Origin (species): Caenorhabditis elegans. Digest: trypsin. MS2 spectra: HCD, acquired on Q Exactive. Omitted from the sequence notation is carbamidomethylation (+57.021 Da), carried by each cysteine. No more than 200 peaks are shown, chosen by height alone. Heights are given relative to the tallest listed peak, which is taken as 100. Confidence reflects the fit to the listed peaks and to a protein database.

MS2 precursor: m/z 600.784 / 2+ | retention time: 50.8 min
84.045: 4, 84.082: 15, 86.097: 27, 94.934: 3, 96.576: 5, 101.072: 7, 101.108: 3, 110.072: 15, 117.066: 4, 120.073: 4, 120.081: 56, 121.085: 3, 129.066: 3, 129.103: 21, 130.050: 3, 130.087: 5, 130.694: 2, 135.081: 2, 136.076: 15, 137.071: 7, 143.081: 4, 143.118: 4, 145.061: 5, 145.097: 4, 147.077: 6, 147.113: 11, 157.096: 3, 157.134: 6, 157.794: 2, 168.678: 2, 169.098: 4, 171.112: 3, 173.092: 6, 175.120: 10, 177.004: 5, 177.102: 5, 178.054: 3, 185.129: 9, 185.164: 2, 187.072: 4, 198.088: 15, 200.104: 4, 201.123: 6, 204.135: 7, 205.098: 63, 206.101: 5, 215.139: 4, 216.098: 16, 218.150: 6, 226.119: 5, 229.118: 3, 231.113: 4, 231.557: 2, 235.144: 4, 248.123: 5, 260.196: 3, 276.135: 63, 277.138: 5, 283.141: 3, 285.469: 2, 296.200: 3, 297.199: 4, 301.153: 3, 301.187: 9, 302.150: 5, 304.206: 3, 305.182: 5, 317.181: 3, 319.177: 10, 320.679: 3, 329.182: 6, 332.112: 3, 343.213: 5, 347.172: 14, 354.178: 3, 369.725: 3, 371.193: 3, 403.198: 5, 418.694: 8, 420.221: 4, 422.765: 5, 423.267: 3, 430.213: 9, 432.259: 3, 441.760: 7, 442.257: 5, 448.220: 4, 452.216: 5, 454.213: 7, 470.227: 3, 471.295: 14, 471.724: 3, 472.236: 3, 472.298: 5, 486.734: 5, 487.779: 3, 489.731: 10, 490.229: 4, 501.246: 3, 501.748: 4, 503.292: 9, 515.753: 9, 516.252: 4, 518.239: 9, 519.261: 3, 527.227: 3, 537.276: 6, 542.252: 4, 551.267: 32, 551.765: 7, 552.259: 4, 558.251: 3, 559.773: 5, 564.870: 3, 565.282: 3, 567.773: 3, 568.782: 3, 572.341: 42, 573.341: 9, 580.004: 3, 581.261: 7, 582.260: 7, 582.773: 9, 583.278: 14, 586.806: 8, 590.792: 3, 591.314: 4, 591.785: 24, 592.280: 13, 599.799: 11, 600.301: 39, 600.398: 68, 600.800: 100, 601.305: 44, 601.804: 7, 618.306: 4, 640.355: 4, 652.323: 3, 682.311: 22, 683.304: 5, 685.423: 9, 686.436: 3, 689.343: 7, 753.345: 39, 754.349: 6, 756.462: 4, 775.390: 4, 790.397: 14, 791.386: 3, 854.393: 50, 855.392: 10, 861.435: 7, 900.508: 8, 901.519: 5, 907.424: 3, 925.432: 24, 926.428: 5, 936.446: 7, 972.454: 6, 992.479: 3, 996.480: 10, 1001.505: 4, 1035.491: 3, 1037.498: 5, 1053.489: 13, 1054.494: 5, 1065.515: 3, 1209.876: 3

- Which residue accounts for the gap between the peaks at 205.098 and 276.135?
  Between the peaks lies a gap of 71.037, matching alanine (A), for which the residue mass is 71.037.

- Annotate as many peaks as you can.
  y1: 147.113
y2: 204.135
y3: 305.182
y4: 452.216
y5: 581.261
y6: 682.311
y7: 753.345
y8: 854.393
y9: 925.432
y11: 1053.489
b2: 205.098
b3: 276.135
b4: 347.172
b5: 448.220
b6: 519.261
y1-18: 129.103
y1-17: 130.087
y6-64: 618.306
y7-64: 689.343
y8-64: 790.397
y8-18^2: 418.694
y9-64: 861.435
y9-18: 907.424
y9-18^2: 454.213
y10-18^2: 489.731
y11-18^2: 518.239
b5-18: 430.213
b6-18: 501.246
a2: 177.102
a4: 319.177
parent-64^2: 568.782
internal GA-28: 101.072
internal GA: 129.066
internal AA: 143.081
internal AT-28: 145.097
internal AT: 173.092
internal GAA: 200.104
internal GAAT: 301.153
immonium E-18: 84.045
immonium K-17: 84.082
immonium K: 101.108
immonium F: 120.081
immonium F M+1: 121.085
b2 M+1: 206.101
b3 M+1: 277.138
y10-18^2 M+1: 490.229
y7 M+1: 754.349
y8 M+1: 855.392
y9 M+1: 926.428
y11 M+1: 1054.494

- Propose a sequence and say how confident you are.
  1. FGAATATEM(+15.99)TGK [99%]

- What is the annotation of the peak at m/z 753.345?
  That's y7 at m/z 753.345, in other words the last 7 residues (ATEMTGK), charge 1+.

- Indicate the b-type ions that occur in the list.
  b2, b3, b4, b5 and b6.

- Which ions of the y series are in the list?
  y1, y2, y3, y4, y5, y6, y7, y8, y9 and y11.